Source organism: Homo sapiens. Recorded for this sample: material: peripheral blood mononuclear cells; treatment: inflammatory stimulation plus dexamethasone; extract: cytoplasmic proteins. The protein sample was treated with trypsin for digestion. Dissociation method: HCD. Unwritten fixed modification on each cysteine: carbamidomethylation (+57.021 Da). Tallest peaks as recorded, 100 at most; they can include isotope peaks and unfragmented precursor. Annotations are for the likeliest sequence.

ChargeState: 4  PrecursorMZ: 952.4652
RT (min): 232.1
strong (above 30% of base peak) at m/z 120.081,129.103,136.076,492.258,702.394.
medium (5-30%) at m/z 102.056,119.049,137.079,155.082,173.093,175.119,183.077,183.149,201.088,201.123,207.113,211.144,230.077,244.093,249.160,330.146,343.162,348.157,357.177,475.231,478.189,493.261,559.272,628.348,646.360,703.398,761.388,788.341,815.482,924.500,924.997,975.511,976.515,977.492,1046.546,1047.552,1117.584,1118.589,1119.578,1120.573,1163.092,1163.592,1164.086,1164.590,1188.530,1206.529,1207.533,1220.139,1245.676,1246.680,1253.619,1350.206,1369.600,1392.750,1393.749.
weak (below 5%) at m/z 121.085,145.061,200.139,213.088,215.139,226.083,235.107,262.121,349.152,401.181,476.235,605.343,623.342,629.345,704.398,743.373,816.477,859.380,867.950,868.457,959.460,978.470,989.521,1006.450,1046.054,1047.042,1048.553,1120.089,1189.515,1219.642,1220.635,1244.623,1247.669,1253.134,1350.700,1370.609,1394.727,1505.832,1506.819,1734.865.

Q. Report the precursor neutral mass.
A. It comes to 3805.832 Da, via (m/z − 1.00728) × 4.

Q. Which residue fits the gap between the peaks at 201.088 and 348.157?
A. The match is phenylalanine (F): gap 147.069, residue mass 147.068.

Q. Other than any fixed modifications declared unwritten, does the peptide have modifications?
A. The answer is yes: deamidation on N11.

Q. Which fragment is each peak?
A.
immonium Y	136.08
y6	702.39
immonium F	120.08
y4	492.26
y9	1046.55
y10	1117.58
y6 isotope	703.40
y20^2 isotope	1163.59
y8	975.51
y10 isotope	1118.59
y11	1245.68
y4-NH3	475.23
y9 isotope	1047.55
y8 isotope	976.52
y20^2 2nd isotope	1164.09
y12	1392.75
y4 isotope	493.26
b2	201.09
int(NE)	244.09
y20^2	1163.09
b12	1206.53
y7	815.48
int(LND)	343.16
y1	175.12
y11 isotope	1246.68
a2	173.09
b6-H2O	628.35
y12 isotope	1393.75
y20^2 3rd isotope	1164.59
y19^2	1119.58
int(PG)	155.08
int(SF-CO)	207.11
int(LP-CO)	183.15
y16^2 isotope	925.00
b3-H2O	330.15
b12 isotope	1207.53
y21^2 isotope	1220.14
int(IS)	201.12
b6	646.36
b3	348.16
immonium Y isotope	137.08
int(LP)	211.14
y16^2	924.50
int(NEL)	357.18
int(ND)	230.08
a1	102.06
b2-H2O	183.08
b7	761.39
b13	1369.60
b12-H2O	1188.53
y6 2nd isotope	704.40
int(FN)	262.12
int(AK)	200.14
y13	1505.83
y21^2 2nd isotope	1220.64
y9 2nd isotope	1048.55
y18^2	1046.05
y4-NH3 isotope	476.24
y19^2 isotope	1120.09
int(SFN)	349.15
int(SF)	235.11
int(NE-H2O)	226.08
y15^2 isotope	868.46
immonium F isotope	121.09
b4-H2O	401.18
b13 isotope	1370.61
y21^2	1219.64
b7-H2O	743.37
b9-H2O	959.46
y5	605.34
b12-NH3	1189.52
y15^2	867.95
y11^2	623.34

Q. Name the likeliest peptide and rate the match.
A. {"EAFAKVDTDGN(deam)GYISFNELNDLFKAACLPLPGYR": "high"}

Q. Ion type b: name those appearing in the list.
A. b2, b3, b6, b7, b12 and b13.